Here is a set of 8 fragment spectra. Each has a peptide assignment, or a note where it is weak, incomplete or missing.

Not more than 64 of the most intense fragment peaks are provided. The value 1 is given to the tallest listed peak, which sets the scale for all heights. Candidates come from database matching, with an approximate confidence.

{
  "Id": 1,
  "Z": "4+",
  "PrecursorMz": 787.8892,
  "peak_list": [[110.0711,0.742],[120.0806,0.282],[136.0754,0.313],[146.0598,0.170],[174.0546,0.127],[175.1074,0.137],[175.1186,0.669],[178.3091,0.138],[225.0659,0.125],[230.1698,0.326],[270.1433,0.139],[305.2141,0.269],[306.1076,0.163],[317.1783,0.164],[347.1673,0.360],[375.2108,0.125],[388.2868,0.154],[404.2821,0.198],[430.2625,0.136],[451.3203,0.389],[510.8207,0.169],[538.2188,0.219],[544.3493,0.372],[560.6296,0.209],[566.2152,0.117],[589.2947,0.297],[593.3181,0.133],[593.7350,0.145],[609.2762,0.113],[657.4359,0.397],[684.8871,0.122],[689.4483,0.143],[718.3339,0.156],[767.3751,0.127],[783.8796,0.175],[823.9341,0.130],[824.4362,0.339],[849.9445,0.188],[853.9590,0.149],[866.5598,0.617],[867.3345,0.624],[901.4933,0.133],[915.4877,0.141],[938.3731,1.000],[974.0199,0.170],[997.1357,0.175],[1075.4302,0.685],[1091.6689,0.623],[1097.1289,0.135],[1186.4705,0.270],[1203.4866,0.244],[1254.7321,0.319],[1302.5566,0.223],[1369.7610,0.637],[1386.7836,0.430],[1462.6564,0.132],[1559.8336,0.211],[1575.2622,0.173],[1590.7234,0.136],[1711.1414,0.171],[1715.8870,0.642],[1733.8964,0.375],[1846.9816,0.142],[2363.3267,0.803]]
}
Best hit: [+304.2071]-K[+304.2071]EPGAYDW[+3.9949]SSIVQHAC[+45.9877]ELEGDR
Confidence: 40%
Other possibilities: none
Neutral mass: 3147.528 Da
Interpreted peaks:
| m/z | ion |
|---|---|
| 110.0711 | immonium H |
| 136.0754 | immonium Y |
| 175.1186 | y1 |
| 305.2141 | intact tag |
| 306.1076 | internal-DW[+3.9949] |
| 347.1673 | y3 |
| 510.8207 | b4^2 |
| 538.2188 | y9^2 |
| 589.2947 | y5 |
| 593.7350 | y10-NH3^2 |
| 718.3339 | y6 |
| 823.9341 | b9^2 |
| 866.5598 | b2 |
| 867.3345 | y7 |
| 915.4877 | b11-NH3^2 |
| 938.3731 | y8 |
| 1075.4302 | y9 |
| 1091.6689 | b5 |
| 1186.4705 | y10-NH3 |
| 1203.4866 | y10 |
| 1254.7321 | b6 |
| 1302.5566 | y11 |
| 1369.7610 | b7 |
| 1559.8336 | b8 |
| 1715.8870 | b10-H2O |
| 1733.8964 | b10 |
| 1846.9816 | b11 |

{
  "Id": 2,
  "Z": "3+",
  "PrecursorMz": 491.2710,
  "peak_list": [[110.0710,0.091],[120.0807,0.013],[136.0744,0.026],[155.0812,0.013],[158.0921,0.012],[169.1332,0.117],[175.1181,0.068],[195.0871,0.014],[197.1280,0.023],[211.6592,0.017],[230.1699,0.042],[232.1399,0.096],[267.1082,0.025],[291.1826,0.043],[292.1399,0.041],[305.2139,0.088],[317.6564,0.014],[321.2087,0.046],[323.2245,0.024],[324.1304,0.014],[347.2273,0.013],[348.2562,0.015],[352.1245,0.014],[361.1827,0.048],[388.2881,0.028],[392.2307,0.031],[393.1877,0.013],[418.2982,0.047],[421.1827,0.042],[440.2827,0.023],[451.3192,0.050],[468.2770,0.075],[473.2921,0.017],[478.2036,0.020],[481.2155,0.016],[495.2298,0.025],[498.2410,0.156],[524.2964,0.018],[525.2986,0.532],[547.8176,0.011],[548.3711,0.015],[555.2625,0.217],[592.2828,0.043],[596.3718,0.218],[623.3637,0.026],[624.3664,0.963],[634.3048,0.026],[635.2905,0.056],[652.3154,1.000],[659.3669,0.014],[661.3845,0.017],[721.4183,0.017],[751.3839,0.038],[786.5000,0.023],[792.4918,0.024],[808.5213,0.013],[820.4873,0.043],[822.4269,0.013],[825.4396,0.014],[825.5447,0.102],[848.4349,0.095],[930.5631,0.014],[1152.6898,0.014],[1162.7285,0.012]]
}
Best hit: [TMTpro]-YGVPVPGHEGR
Confidence: 99%
Other possibilities: none
Share of listed intensity explained: 84%
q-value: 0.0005
Neutral mass: 1470.791 Da
Interpreted peaks:
| m/z | ion |
|---|---|
| 110.0710 | immonium H |
| 136.0744 | immonium Y |
| 155.0812 | internal-PG |
| 158.0921 | y1-NH3 |
| 169.1332 | internal-VP-CO |
| 175.1181 | y1 |
| 195.0871 | internal-GH |
| 197.1280 | internal-VP |
| 232.1399 | y2 |
| 267.1082 | internal-HE |
| 292.1399 | internal-PGH |
| 305.2139 | intact tag |
| 317.6564 | y6-H2O^2 |
| 324.1304 | internal-GHE |
| 361.1827 | y3 |
| 421.1827 | internal-PGHE |
| 440.2827 | a1 |
| 468.2770 | b1 |
| 478.2036 | internal-PGHEG |
| 481.2155 | y4-NH3 |
| 498.2410 | y4 |
| 525.2986 | b2 |
| 555.2625 | y5 |
| 596.3718 | a3 |
| 624.3664 | b3 |
| 634.3048 | y6-H2O |
| 635.2905 | y6-NH3 |
| 652.3154 | y6 |
| 721.4183 | b4 |
| 751.3839 | y7 |
| 792.4918 | a5 |
| 820.4873 | b5 |
| 848.4349 | y8 |

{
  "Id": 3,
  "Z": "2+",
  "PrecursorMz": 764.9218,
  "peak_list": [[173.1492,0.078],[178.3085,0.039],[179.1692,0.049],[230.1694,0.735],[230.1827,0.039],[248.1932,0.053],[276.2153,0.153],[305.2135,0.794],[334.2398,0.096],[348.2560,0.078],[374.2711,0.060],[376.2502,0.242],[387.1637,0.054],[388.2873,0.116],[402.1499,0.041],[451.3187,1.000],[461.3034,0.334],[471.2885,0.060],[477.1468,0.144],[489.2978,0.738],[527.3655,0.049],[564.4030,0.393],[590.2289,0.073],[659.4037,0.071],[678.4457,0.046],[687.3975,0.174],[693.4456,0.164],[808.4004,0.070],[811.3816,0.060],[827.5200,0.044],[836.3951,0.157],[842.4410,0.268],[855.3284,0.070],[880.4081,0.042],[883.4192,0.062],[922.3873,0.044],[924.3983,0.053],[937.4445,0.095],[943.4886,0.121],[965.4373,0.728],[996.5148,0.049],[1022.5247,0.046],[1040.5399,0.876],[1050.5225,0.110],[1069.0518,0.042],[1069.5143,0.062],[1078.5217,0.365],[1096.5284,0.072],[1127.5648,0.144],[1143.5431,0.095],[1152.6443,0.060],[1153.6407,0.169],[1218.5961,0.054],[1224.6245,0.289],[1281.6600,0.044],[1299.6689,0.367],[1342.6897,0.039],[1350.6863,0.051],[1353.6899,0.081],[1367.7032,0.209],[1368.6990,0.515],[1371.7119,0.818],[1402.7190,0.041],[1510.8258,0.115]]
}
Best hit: [+304.2071]-PSPTC[+45.9877]EIK[+304.2071]
Confidence: 90%
Other possibilities: none
Neutral mass: 1527.829 Da
Interpreted peaks:
| m/z | ion |
|---|---|
| 305.2135 | intact tag |
| 374.2711 | a1 |
| 451.3187 | y1 |
| 461.3034 | a2 |
| 471.2885 | b2-H2O |
| 477.1468 | internal-PTC[+45.9877]E |
| 489.2978 | b2 |
| 564.4030 | y2 |
| 590.2289 | internal-PTC[+45.9877]EI |
| 659.4037 | a4 |
| 687.3975 | b4 |
| 693.4456 | y3 |
| 808.4004 | a5 |
| 836.3951 | b5 |
| 842.4410 | y4 |
| 937.4445 | a6 |
| 943.4886 | y5 |
| 965.4373 | b6 |
| 1022.5247 | y6-H2O |
| 1040.5399 | y6 |
| 1050.5225 | a7 |
| 1078.5217 | b7 |
| 1127.5648 | y7 |

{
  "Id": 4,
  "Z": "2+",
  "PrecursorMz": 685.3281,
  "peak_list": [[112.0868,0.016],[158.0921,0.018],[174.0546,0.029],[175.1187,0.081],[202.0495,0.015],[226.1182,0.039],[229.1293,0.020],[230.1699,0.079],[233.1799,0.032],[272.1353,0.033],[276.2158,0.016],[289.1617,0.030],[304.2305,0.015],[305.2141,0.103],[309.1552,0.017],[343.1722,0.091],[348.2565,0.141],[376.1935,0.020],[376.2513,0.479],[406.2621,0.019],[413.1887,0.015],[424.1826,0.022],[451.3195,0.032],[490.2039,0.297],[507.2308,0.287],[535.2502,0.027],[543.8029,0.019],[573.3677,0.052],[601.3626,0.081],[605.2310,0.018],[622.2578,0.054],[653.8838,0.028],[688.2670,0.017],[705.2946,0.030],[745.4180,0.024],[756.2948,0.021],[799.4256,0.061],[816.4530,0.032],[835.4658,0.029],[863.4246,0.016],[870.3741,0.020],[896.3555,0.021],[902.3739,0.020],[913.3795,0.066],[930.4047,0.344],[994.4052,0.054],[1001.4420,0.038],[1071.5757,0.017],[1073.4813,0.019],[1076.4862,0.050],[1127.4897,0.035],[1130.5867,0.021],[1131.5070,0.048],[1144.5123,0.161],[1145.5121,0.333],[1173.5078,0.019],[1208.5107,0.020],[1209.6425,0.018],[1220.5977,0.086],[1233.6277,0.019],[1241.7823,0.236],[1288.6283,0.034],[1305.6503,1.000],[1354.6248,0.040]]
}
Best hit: [TMTpro]-APQM[Oxidation]DW[Dioxidation]NR
Confidence: 90%
Other possibilities: none
Share of listed intensity explained: 42%
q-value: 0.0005
Neutral mass: 1368.642 Da
Interpreted peaks:
| m/z | ion |
|---|---|
| 112.0868 | immonium R-NH3 |
| 158.0921 | y1-NH3 |
| 175.1187 | y1 |
| 272.1353 | y2-NH3 |
| 289.1617 | y2 |
| 305.2141 | intact tag |
| 348.2565 | a1 |
| 376.2513 | b1 |
| 490.2039 | y3-NH3 |
| 507.2308 | y3 |
| 573.3677 | a3 |
| 601.3626 | b3 |
| 605.2310 | y4-NH3 |
| 622.2578 | y4 |
| 705.2946 | y5-CH4SO |
| 799.4256 | b5-CH4SO |
| 863.4246 | b5 |
| 930.4047 | y7-CH4SO |
| 994.4052 | y7 |

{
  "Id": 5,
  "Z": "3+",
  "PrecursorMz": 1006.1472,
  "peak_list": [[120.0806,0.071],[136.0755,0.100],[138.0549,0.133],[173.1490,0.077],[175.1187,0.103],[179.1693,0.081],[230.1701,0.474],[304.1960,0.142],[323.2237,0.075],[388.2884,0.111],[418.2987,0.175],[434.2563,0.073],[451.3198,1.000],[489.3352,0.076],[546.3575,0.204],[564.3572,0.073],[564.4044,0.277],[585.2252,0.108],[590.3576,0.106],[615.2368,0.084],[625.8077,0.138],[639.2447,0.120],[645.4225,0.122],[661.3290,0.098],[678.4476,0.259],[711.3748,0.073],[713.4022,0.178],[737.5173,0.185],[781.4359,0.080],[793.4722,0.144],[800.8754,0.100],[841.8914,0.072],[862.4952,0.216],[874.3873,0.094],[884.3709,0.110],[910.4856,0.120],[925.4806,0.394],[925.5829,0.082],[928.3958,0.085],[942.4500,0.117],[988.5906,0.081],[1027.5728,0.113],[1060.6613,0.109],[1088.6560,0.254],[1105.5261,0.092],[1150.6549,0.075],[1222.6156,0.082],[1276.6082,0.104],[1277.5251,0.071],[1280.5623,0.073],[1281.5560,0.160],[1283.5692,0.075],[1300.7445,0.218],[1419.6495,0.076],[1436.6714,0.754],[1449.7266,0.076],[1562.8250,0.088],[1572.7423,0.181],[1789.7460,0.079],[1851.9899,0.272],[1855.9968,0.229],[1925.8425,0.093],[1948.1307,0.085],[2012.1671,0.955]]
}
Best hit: [TMTpro]-ERW[Dioxidation]EQGQADYM[Oxidation]GADSFDNIK[TMTpro]
Confidence: 85%
Other possibilities: none
Share of listed intensity explained: 31%
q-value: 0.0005
Neutral mass: 3015.420 Da
Interpreted peaks:
| m/z | ion |
|---|---|
| 120.0806 | immonium F |
| 136.0755 | immonium Y |
| 434.2563 | b1 |
| 451.3198 | y1 |
| 564.4044 | y2 |
| 590.3576 | b2 |
| 625.8077 | b7^2 |
| 661.3290 | b8^2 |
| 678.4476 | y3 |
| 793.4722 | y4 |
| 1027.5728 | y6 |
| 1105.5261 | b6-NH3 |
| 1283.5692 | b19^2 |
| 1419.6495 | b9-NH3 |
| 1436.6714 | b9 |

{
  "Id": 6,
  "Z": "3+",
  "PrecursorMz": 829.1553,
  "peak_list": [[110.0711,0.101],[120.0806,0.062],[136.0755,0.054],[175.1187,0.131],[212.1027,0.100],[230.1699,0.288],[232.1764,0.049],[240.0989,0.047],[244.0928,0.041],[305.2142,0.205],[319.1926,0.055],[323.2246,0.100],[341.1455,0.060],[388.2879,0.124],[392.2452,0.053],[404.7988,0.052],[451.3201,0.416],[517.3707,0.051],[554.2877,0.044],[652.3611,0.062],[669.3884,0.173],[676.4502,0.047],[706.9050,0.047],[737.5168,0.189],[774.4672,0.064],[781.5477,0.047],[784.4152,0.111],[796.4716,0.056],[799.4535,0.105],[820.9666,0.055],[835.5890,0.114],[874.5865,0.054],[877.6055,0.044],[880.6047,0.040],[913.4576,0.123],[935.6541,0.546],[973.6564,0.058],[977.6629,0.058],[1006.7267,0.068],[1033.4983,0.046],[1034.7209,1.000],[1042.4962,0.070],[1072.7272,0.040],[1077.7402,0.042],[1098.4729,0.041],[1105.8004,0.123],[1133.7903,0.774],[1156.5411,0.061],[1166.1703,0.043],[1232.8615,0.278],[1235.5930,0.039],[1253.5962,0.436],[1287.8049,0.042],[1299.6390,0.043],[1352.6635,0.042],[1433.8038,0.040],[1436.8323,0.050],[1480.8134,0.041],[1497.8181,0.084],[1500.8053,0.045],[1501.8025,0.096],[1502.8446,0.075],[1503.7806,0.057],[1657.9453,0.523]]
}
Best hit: [TMTpro]-K[TMTpro]VVVVVPNEEDW[Dioxidation]K[TMTpro]
Confidence: 90%
Other possibilities: none
Share of listed intensity explained: 60%
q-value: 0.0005
Neutral mass: 2484.444 Da
Interpreted peaks:
| m/z | ion |
|---|---|
| 212.1027 | internal-PN |
| 244.0928 | internal-NE |
| 305.2142 | intact tag |
| 341.1455 | internal-PNE |
| 451.3201 | y1 |
| 652.3611 | y2-NH3 |
| 669.3884 | y2 |
| 737.5168 | b1 |
| 784.4152 | y3 |
| 913.4576 | y4 |
| 935.6541 | b3 |
| 1006.7267 | a4 |
| 1034.7209 | b4 |
| 1042.4962 | y5 |
| 1105.8004 | a5 |
| 1133.7903 | b5 |
| 1156.5411 | y6 |
| 1232.8615 | b6 |
| 1235.5930 | y7-H2O |
| 1253.5962 | y7 |
| 1352.6635 | y8 |

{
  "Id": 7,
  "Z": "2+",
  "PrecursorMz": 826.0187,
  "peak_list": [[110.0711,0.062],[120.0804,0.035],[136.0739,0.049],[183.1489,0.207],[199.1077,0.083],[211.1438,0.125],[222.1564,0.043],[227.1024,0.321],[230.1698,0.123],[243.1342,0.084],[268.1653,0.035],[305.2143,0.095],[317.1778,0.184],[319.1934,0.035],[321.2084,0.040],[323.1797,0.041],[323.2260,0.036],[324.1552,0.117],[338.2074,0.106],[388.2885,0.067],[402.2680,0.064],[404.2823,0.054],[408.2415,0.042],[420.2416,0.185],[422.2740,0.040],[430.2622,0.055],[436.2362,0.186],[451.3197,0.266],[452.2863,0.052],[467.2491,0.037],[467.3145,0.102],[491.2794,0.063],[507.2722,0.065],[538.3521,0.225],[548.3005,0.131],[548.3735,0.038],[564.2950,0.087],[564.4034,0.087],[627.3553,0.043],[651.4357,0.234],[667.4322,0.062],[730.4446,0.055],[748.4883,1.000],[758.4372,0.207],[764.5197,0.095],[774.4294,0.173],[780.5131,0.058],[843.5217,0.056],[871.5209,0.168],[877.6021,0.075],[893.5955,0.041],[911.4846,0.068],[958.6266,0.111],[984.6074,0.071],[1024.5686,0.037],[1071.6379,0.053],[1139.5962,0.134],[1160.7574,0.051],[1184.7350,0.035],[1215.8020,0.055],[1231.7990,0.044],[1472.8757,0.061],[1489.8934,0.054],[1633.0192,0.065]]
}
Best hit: no peptide assigned
Neutral mass: 1650.023 Da

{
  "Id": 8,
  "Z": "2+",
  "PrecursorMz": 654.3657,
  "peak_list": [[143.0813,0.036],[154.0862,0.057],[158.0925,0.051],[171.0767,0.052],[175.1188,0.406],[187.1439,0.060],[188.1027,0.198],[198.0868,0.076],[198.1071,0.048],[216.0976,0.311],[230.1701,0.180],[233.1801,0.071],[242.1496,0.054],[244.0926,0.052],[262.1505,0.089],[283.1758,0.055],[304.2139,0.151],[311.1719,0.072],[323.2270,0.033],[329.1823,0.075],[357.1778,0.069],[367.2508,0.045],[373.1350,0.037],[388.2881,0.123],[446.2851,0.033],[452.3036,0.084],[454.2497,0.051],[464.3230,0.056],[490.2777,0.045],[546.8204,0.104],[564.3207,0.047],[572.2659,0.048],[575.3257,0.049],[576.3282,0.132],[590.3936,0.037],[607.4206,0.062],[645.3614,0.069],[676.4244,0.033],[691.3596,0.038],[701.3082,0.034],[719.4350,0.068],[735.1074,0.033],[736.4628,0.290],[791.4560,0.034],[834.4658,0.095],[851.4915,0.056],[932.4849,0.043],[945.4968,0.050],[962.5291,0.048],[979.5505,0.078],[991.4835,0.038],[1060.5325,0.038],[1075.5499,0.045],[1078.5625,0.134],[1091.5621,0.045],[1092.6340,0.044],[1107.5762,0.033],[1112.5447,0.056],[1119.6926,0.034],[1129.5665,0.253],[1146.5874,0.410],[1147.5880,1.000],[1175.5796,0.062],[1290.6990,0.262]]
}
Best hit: NTLQDEK[TMTpro]R
Confidence: 99%
Other possibilities: none
Share of listed intensity explained: 36%
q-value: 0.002
Neutral mass: 1306.717 Da
Interpreted peaks:
| m/z | ion |
|---|---|
| 158.0925 | y1-NH3 |
| 175.1188 | y1 |
| 188.1027 | a2 |
| 198.0868 | b2-H2O |
| 216.0976 | b2 |
| 311.1719 | b3-H2O |
| 329.1823 | b3 |
| 357.1778 | internal-LQD |
| 373.1350 | internal-QDE |
| 490.2777 | y5^2 |
| 546.8204 | y6^2 |
| 572.2659 | b5 |
| 590.3936 | y2-NH3 |
| 607.4206 | y2 |
| 645.3614 | prec-H2O^2 |
| 701.3082 | b6 |
| 719.4350 | y3-NH3 |
| 736.4628 | y3 |
| 834.4658 | y4-NH3 |
| 851.4915 | y4 |
| 962.5291 | y5-NH3 |
| 979.5505 | y5 |
| 1092.6340 | y6 |

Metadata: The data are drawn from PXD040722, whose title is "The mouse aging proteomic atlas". Origin (species): Mus musculus. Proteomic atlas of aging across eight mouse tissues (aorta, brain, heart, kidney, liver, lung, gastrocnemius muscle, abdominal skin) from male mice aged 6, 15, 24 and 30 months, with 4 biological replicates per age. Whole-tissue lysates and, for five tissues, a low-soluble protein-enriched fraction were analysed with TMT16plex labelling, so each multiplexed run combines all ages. The protease used was trypsin. Measurements were performed with Orbitrap Fusion Lumos as the instrument.